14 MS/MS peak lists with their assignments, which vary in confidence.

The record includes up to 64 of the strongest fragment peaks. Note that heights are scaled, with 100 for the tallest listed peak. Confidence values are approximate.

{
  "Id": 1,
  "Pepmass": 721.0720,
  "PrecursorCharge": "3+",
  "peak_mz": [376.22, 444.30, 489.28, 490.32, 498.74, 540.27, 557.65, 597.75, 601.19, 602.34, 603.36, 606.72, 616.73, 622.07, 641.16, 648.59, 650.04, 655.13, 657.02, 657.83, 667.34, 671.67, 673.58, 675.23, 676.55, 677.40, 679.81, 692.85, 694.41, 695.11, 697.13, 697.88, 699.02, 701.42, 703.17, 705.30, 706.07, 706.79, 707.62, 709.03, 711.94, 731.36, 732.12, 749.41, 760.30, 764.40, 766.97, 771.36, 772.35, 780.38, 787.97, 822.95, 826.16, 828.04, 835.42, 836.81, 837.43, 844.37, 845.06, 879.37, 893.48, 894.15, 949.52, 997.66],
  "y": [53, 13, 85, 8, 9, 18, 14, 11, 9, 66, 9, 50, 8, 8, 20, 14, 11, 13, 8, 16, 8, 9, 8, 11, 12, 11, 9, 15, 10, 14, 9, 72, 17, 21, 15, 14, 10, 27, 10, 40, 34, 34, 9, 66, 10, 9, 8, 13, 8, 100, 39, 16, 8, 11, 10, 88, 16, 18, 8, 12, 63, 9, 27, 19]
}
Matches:
* [+229.1629]-RVSSSGLT[+79.9663]DSLFILK[+229.1629] (confidence 30%)
* [+229.1629]-RVSSS[+79.9663]GLTDSLFILK[+229.1629] (confidence 30%)
* [+229.1629]-RVSS[+79.9663]SGLTDSLFILK[+229.1629] (confidence 20%)
* [+229.1629]-RVS[+79.9663]SSGLTDSLFILK[+229.1629] (confidence 15%)
The site of the modification is ambiguous.
Identified fragments (first sequence):
376.22	y1
489.28	y2
602.34	y3
749.41	y4
949.52	y6
679.81	y9(2+)
606.72	b9(2+)
706.79	b11(2+)
780.38	b12(2+)
836.81	b13(2+)
893.48	b14(2+)
601.19	b10-98(2+)
657.83	b11-98(2+)
697.88	b11-18(2+)
787.97	b13-98(2+)
731.36	b12-98(2+) or y4-18
490.32	y2 isotope
603.36	y3 isotope

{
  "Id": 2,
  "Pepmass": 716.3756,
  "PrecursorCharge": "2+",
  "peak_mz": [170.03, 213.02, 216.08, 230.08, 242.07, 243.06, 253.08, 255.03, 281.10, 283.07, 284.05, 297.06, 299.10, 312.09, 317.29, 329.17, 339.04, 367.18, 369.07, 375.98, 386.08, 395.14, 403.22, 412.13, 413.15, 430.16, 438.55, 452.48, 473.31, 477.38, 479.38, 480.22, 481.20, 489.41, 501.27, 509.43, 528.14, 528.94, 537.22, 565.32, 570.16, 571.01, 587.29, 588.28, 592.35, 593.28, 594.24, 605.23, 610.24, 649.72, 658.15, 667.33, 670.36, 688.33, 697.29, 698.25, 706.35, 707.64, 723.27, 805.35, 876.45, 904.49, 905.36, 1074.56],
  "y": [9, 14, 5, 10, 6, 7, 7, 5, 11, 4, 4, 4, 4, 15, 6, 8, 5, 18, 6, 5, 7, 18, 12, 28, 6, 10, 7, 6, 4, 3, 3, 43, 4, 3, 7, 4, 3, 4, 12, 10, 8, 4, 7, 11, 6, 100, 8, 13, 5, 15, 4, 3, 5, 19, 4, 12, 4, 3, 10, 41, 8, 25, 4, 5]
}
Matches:
* [+229.1629]-HLIPDVTS[+79.9663]QL (confidence 80%)
* [+229.1629]-HLIPDVT[+79.9663]SQL (confidence 15%)
The site of the modification is ambiguous.
Identified fragments (first sequence):
528.14	y4
367.18	b1
480.22	b2
593.28	b3
805.35	b5
403.22	b5(2+)
904.49	b6
242.07	y2-18
243.06	y2-17
329.17	y3-98
430.16	y4-98
610.24	y5-17
1074.56	b8-98
565.32	a3
876.45	a6
481.20	b2 isotope
594.24	b3 isotope
905.36	b6 isotope

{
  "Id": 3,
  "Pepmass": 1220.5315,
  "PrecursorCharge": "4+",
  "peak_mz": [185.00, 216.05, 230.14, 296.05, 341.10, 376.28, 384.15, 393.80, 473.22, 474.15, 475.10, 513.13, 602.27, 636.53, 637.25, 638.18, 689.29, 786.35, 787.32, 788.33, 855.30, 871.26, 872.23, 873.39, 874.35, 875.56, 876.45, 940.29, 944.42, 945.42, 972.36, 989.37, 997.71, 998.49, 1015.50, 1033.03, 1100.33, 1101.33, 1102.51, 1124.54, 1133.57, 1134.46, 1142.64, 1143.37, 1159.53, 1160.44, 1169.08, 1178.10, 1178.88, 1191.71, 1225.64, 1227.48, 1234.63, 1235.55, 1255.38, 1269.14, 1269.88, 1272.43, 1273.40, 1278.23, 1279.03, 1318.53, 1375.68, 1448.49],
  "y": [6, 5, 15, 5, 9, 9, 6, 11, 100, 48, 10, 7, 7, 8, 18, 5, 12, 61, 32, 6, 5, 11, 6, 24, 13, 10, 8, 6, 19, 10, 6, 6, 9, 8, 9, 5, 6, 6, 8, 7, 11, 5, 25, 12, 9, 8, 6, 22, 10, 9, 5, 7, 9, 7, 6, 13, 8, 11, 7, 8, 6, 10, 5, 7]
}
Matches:
* [+229.1629]-EDYPHTQGDFS[+79.9663]FDEDSSDALSPDQPASQESQGSAASPSEPK[+229.1629] (confidence 75%)
* [+229.1629]-EDYPHTQGDFSFDEDS[+79.9663]SDALSPDQPASQESQGSAASPSEPK[+229.1629] (confidence 10%)
* [+229.1629]-EDYPHTQGDFSFDEDSS[+79.9663]DALSPDQPASQESQGSAASPSEPK[+229.1629] (confidence 5%)
* [+229.1629]-EDYPHTQGDFSFDEDSSDALS[+79.9663]PDQPASQESQGSAASPSEPK[+229.1629] (confidence 5%)
The site of the modification is ambiguous.
Identified fragments (first sequence):
376.28	y1
473.22	y2
602.27	y3
689.29	y4
786.35	y5
393.80	y5(2+)
873.39	y6
944.42	y7
1015.50	y8
1102.51	y9
1159.53	y10
637.25	b3
871.26	b5
972.36	b6
1100.33	b7
1272.43	b9
989.37	b14(2+)
1191.71	b18(2+)
1375.68	b22(2+)
855.30	y6-18
1255.38	b9-17
940.29	b14-98(2+)
997.71	b15-98(2+)
1178.10	b19-98(2+)
1234.63	b20-98(2+)
1278.23	b21-98(2+)
1448.49	b24-98(2+)
638.18	b3 isotope
787.32	y5 isotope
872.23	b5 isotope
874.35	y6 isotope
945.42	y7 isotope
1160.44	y10 isotope
1273.40	b9 isotope

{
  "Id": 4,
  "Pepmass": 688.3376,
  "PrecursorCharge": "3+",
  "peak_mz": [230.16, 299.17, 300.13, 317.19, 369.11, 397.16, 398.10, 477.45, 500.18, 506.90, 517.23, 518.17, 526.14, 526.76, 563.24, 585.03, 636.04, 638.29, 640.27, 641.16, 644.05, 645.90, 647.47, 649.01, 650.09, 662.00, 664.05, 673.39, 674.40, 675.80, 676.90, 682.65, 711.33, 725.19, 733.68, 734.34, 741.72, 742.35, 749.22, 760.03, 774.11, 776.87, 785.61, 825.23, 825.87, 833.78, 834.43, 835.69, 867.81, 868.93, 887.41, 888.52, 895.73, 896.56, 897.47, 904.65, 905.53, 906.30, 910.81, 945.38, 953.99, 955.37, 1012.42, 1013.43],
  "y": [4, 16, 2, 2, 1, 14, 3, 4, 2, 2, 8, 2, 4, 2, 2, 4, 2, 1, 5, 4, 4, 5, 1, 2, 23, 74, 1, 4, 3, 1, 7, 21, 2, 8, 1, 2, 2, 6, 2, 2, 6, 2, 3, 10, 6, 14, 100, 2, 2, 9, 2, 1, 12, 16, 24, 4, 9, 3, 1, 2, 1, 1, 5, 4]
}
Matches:
* [+229.1629]-S[+79.9663]PSWQRPNQGVPSTGR (confidence 90%)
* [+229.1629]-SPS[+79.9663]WQRPNQGVPSTGR (confidence 5%)
The site of the modification is ambiguous.
Calculated mass: 2061.9948 Da | Order not shown by the fragments: S3-Q5, P7-Q9, G10-V11, P12-R16
Identified fragments (first sequence):
517.23	y5
673.39	y7
1012.42	y10
585.03	y11(2+)
785.61	y14(2+)
833.78	y15(2+)
397.16	b1
897.47	y9-18
563.24	b3-18
477.45	b6-98(2+)
725.19	b11-98(2+)
825.23	y15-18(2+) or y15-17(2+)
682.65	precursor-18(3+)
398.10	b1 isotope
518.17	y5 isotope

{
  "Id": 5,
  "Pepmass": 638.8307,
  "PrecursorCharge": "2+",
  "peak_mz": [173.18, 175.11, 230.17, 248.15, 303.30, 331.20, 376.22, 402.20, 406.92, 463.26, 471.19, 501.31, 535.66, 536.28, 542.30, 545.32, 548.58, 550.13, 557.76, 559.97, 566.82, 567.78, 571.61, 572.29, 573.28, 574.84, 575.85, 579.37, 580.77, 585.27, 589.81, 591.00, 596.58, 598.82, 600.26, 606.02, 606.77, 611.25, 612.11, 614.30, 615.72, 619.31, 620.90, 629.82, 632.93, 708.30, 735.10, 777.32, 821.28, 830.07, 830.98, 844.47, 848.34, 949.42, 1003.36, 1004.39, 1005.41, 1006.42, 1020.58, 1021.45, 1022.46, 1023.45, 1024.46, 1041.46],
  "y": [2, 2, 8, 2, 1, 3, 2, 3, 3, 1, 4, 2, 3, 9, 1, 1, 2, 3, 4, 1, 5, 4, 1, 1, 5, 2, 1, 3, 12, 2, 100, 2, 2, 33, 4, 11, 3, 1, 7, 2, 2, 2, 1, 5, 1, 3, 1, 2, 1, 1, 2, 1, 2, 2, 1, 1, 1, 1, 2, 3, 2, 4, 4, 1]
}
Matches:
* [+229.1629]-TAS[+79.9663]ASSSK[+229.1629] (confidence 80%)
* [+229.1629]-TASAS[+79.9663]SSK[+229.1629] (confidence 15%)
The site of the modification is ambiguous.
Identified fragments (first sequence):
376.22	y1
550.13	y3
708.30	y5
331.20	b1
402.20	b2
777.32	y6-98
848.34	y7-98
471.19	b3-98
542.30	b4-98
589.81	precursor-98(2+)
629.82	precursor-18(2+)

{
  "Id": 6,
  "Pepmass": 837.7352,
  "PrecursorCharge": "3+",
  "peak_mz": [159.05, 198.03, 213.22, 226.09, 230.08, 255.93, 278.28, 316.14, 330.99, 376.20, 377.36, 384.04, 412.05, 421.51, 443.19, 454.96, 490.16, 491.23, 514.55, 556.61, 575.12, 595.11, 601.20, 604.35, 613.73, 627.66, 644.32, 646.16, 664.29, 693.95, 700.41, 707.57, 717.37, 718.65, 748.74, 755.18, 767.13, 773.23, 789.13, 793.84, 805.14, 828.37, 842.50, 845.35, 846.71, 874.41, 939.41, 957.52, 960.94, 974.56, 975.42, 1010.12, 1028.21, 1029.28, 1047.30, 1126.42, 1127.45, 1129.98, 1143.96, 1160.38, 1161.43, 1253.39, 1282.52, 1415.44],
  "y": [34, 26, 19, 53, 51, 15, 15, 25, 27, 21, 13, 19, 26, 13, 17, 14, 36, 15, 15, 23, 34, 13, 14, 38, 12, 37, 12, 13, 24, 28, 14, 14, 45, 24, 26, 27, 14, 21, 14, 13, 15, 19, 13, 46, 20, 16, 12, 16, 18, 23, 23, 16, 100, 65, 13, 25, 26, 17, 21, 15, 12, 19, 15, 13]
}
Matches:
* [+229.1629]-GGET[+79.9663]AQSADPQWEQLNNK[+229.1629] (confidence 90%)
* [+229.1629]-GGETAQS[+79.9663]ADPQWEQLNNK[+229.1629] (confidence 10%)
The site of the modification is ambiguous.
Calculated mass: 2510.1844 Da | Order not shown by the fragments: G1-D9, P10-Q11
Identified fragments (first sequence):
376.20	y1
490.16	y2
604.35	y3
717.37	y4
845.35	y5
974.56	y6
1160.38	y7
1126.42	b9
700.41	y4-17
828.37	y5-17
957.52	y6-17
842.50	b7-98
514.55	b9-98(2+)
627.66	b11-98(2+)
316.14	a2
805.14	precursor-98(3+)
159.05	immonium W
491.23	y2 isotope
1161.43	y7 isotope

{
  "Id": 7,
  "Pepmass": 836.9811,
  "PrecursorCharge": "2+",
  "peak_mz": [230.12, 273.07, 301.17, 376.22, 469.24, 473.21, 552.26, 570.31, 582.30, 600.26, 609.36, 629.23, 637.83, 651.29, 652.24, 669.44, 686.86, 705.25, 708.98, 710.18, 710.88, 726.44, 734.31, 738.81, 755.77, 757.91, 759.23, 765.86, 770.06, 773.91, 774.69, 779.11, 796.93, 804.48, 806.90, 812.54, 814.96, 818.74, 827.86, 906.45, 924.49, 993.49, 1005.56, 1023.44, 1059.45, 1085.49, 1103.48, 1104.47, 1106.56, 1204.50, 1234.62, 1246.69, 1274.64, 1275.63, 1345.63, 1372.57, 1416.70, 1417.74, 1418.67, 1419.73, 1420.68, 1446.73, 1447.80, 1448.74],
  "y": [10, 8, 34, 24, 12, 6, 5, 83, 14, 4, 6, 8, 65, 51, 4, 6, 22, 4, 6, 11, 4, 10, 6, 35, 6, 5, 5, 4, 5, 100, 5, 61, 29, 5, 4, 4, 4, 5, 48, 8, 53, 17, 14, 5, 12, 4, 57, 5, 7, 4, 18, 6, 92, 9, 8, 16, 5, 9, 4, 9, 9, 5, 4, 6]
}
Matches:
* [+229.1629]-APALS[+79.9663]PTRPPK[+229.1629] (confidence 90%)
* [+229.1629]-APALSPT[+79.9663]RPPK[+229.1629] (confidence 5%)
The site of the modification is ambiguous.
Calculated mass: 1671.9479 Da | Order not shown by the fragments: P6-T7
Identified fragments (first sequence):
376.22	y1
473.21	y2
570.31	y3
726.44	y4
924.49	y6
1204.50	y8
1275.63	y9
1372.57	y10
686.86	y10(2+)
301.17	b1
469.24	b3
582.30	b4
1103.48	b8
906.45	y6-18
993.49	y7-98
1106.56	y8-98
1274.64	y10-98
637.83	y10-98(2+)
651.29	b5-98
1005.56	b8-98
1085.49	b8-18
600.26	b10-98(2+)
273.07	a1
827.86	precursor-18(2+)
652.24	b5-98 isotope
1104.47	b8 isotope

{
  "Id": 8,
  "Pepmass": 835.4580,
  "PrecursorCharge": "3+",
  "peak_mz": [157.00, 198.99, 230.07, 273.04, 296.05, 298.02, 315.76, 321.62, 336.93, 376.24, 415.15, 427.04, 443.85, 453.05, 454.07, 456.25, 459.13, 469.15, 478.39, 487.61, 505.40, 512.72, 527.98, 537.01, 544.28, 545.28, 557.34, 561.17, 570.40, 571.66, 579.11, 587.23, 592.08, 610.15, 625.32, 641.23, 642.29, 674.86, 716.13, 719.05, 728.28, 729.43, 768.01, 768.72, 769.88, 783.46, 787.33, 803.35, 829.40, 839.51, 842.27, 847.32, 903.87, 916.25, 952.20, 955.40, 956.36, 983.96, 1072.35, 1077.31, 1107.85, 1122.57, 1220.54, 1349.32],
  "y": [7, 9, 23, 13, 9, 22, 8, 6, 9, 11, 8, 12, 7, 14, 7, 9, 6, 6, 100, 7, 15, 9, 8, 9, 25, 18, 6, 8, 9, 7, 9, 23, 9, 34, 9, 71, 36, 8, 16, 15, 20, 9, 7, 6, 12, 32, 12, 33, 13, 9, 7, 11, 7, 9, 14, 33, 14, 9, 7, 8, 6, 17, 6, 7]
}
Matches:
* [+229.1629]-K[+229.1629]LEGS[+79.9663]PSPEAELSPPAK[+229.1629] (confidence 75%)
* [+229.1629]-K[+229.1629]LEGSPS[+79.9663]PEAELSPPAK[+229.1629] (confidence 25%)
The site of the modification is ambiguous.
Identified fragments (first sequence):
376.24	y1
544.28	y3
641.23	y4
321.62	y4(2+)
728.28	y5
587.23	b1
829.40	b3
415.15	b3(2+)
443.85	b4(2+)
768.01	b10(2+)
625.32	y10-18(2+)
955.40	b5-98
478.39	b5-98(2+)
1220.54	b7-17
570.40	b7-98(2+)
610.15	b7-18(2+)
719.05	b10-98(2+)
783.46	b11-98(2+)
642.29	y4 isotope
729.43	y5 isotope
956.36	b5-98 isotope

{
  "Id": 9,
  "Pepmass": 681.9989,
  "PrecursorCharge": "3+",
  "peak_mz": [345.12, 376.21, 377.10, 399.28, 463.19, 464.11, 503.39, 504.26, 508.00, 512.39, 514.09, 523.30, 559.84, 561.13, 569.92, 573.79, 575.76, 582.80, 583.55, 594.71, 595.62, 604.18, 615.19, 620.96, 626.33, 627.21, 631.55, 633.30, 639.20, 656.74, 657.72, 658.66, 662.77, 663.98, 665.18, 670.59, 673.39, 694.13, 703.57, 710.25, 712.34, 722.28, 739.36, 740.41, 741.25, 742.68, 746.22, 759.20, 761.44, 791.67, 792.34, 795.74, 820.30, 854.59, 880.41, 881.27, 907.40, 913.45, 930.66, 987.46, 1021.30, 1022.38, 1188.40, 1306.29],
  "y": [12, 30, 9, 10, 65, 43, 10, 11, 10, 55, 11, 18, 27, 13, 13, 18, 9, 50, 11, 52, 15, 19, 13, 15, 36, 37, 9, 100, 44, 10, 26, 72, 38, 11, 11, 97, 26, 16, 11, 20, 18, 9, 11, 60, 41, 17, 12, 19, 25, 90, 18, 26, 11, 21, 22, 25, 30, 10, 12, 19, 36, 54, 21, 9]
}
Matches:
* [+229.1629]-SS[+79.9663]GFAFDPSVNYSK[+229.1629] (confidence 70%)
* [+229.1629]-S[+79.9663]SGFAFDPSVNYSK[+229.1629] (confidence 30%)
The site of the modification is ambiguous.
Identified fragments (first sequence):
376.21	y1
463.19	y2
626.33	y3
740.41	y4
512.39	y7(2+)
569.92	y8(2+)
759.20	b5
1021.30	b7
559.84	b8(2+)
710.25	b11(2+)
791.67	b12(2+)
503.39	y7-18(2+)
377.10	y1 isotope

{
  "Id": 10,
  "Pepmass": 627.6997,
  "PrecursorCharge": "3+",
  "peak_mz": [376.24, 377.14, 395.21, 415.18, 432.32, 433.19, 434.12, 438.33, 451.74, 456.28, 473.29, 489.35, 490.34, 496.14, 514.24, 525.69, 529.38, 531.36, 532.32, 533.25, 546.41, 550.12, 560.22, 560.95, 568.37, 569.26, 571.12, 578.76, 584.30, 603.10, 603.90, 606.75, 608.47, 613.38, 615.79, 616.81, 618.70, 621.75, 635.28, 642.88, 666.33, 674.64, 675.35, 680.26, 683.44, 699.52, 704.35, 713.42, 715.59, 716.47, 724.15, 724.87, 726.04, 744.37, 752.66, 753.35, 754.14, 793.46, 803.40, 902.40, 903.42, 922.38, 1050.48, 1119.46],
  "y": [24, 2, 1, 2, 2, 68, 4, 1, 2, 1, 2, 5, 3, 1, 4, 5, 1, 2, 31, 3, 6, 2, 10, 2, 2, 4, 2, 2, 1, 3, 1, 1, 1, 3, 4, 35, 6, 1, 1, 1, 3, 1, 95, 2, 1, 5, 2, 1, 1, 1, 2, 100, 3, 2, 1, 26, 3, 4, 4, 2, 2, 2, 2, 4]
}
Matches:
* [+229.1629]-S[+79.9663]LAVLEGASLVVGK[+229.1629] (confidence 98%)
Calculated mass: 1880.0790 Da | Order not shown by the fragments: S1-L5, E6-A8, L10-V11
Identified fragments:
376.24	y1
433.19	y2
532.32	y3
793.46	b5
525.69	b8(2+)
569.26	b9(2+)
675.35	b11(2+)
724.87	b12(2+)
753.35	b13(2+)
415.18	y2-18
514.24	y3-18
613.38	y4-18
1119.46	b9-18
560.22	b9-18(2+)
616.81	b10-18(2+)
666.33	b11-18(2+)
377.14	y1 isotope
434.12	y2 isotope
533.25	y3 isotope

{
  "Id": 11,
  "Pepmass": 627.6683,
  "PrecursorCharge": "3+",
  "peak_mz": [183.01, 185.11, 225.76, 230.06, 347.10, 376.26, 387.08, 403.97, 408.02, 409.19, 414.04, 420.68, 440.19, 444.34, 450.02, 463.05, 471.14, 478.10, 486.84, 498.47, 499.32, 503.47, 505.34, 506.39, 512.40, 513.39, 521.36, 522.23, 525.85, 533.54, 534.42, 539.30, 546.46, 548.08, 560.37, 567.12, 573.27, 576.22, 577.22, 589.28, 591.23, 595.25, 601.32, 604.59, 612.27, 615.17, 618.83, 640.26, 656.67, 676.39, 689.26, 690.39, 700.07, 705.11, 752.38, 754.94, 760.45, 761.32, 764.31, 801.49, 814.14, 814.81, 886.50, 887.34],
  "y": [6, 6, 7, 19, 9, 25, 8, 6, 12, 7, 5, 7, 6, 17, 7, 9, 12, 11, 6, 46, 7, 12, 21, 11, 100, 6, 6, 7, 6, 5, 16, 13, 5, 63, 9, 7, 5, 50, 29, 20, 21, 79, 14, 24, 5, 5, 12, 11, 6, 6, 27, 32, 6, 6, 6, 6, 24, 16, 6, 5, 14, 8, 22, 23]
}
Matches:
* [+229.1629]-FTLPT[+79.9663]DHALAEK[+229.1629] (confidence 80%)
* [+229.1629]-FT[+79.9663]LPTDHALAEK[+229.1629] (confidence 20%)
The site of the modification is ambiguous.
Identified fragments (first sequence):
376.26	y1
505.34	y2
576.22	y3
760.45	y5
478.10	b2
591.23	b3
573.27	b3-18
886.50	b6-98
512.40	b7-98(2+)
604.59	b9-98(2+)
548.08	b8-98(2+) or y8-98(2+)
689.26	y4 or b10(2+)
595.25	precursor-98(3+)

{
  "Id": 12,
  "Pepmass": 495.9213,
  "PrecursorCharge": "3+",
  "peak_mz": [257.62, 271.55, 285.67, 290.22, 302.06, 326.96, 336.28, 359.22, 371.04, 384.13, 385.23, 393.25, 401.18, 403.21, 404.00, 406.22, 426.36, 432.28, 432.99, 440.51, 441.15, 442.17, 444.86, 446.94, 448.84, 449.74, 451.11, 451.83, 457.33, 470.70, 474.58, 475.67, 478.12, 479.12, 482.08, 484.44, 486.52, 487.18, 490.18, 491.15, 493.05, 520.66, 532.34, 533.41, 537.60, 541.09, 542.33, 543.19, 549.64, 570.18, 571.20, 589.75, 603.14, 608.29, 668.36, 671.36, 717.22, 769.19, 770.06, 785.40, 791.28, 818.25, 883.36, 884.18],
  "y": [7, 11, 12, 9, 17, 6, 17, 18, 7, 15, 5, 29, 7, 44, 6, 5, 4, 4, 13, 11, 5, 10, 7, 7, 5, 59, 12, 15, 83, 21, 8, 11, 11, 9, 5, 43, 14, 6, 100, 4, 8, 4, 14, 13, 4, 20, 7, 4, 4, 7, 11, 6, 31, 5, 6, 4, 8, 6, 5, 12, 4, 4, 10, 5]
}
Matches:
* [+229.1629]-SAS[+79.9663]ITNLSLDR (confidence 55%)
* [+229.1629]-S[+79.9663]ASITNLSLDR (confidence 45%)
The site of the modification is ambiguous.
Identified fragments (first sequence):
290.22	y2
403.21	y3
490.18	y4
603.14	y5
302.06	y5(2+)
717.22	y6
359.22	y6(2+)
818.25	y7
668.36	b4
769.19	b5
883.36	b6
442.17	b6(2+)
671.36	b5-98
336.28	b5-98(2+)
785.40	b6-98
393.25	b6-98(2+)
449.74	b7-98(2+)
457.33	b3-98 or y8-18(2+)
491.15	y4 isotope
884.18	b6 isotope

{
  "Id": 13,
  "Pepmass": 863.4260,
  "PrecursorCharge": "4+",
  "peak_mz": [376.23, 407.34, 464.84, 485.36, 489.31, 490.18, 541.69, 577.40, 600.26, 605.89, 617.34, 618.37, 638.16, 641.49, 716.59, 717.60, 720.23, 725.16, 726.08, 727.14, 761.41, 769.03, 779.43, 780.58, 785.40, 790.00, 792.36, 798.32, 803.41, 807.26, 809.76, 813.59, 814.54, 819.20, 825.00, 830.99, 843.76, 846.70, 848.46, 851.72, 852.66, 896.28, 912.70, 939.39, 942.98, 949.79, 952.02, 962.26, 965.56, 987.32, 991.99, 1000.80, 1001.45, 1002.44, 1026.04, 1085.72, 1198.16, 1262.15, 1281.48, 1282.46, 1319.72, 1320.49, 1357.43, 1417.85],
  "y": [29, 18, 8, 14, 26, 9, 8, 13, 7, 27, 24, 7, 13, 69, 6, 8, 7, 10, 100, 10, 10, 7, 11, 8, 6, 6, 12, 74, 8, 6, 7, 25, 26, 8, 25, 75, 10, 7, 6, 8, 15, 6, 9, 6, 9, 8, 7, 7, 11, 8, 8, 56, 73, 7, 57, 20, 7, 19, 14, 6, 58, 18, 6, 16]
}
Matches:
* [+229.1629]-SHVEDGDIAGAPASS[+79.9663]PEAPPAEQDPVQLK[+229.1629] (confidence 90%)
* [+229.1629]-SHVEDGDIAGAPAS[+79.9663]SPEAPPAEQDPVQLK[+229.1629] (confidence 10%)
The site of the modification is ambiguous.
Calculated mass: 3449.6758 Da | Order not shown by the fragments: S1-D7, P12-A13, P16-E17, P19-E22
Identified fragments (first sequence):
376.23	y1
489.31	y2
617.34	y3
716.59	y4
813.59	y5
407.34	y5(2+)
464.84	y6(2+)
726.08	y11(2+)
761.41	y12(2+)
1001.45	y16(2+)
1085.72	y18(2+)
485.36	b7(2+)
541.69	b8(2+)
577.40	b9(2+)
605.89	b10(2+)
1281.48	b11
641.49	b11(2+)
769.03	b14(2+)
852.66	b15(2+)
965.56	b17(2+)
1198.16	b22(2+)
1262.15	b23(2+)
1319.72	b24(2+)
1417.85	b26(2+)
600.26	y3-17
779.43	b5-18
803.41	b15-98(2+)
952.02	b18-98(2+)
991.99	b18-18(2+)
490.18	y2 isotope
618.37	y3 isotope
1282.46	b11 isotope

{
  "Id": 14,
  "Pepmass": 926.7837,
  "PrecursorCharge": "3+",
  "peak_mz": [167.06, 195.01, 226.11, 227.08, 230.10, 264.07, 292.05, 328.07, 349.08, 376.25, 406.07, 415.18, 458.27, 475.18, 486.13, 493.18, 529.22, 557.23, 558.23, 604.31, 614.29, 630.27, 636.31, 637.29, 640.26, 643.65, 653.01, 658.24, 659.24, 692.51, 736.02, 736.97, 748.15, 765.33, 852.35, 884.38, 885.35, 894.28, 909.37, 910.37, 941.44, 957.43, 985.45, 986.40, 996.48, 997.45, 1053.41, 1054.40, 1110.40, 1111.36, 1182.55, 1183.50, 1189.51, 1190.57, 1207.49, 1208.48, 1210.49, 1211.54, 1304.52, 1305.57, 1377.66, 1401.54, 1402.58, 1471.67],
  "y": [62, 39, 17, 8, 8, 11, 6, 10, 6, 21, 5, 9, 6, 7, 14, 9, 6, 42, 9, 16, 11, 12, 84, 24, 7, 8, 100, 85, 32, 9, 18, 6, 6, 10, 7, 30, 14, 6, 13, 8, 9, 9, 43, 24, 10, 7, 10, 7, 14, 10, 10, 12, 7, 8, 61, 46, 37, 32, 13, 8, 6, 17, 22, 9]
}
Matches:
* [+229.1629]-GQAATPETPQPS[+79.9663]PPGGSGSEPYK[+229.1629] (confidence 99%)
Calculated mass: 2777.3315 Da | Order not shown by the fragments: G1-Q2, P6-E7, P9-Q10, P21-Y22
Identified fragments:
376.25	y1
636.31	y3
765.33	y4
852.35	y5
909.37	y6
996.48	y7
1053.41	y8
1110.40	y9
1207.49	y10
604.31	y10(2+)
1304.52	y11
653.01	y11(2+)
1471.67	y12
415.18	b2
486.13	b3
557.23	b4
658.24	b5
884.38	b7
985.45	b8
493.18	b8(2+)
1210.49	b10
1189.51	y10-18
1190.57	y10-17
643.65	y11-18(2+)
640.26	b5-18
458.27	a3
529.22	a4
630.27	a5
957.43	a8
736.02	y13-98(2+) or y12(2+)
1182.55	y21(2+) or a10
894.28	precursor-98(3+)
558.23	b4 isotope
637.29	y3 isotope
659.24	b5 isotope
885.35	b7 isotope
910.37	y6 isotope
986.40	b8 isotope
997.45	y7 isotope
1054.40	y8 isotope
1111.36	y9 isotope
1208.48	y10 isotope
1211.54	b10 isotope
1305.57	y11 isotope

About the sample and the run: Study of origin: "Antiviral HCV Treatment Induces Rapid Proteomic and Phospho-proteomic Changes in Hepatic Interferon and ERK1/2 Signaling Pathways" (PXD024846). This one is from Homo sapiens. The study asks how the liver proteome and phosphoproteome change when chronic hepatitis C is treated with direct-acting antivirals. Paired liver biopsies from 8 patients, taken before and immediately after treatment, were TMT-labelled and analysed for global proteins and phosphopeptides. The measurements were made on Orbitrap Fusion. The fragment scans are low resolution (about ±0.5 m/z).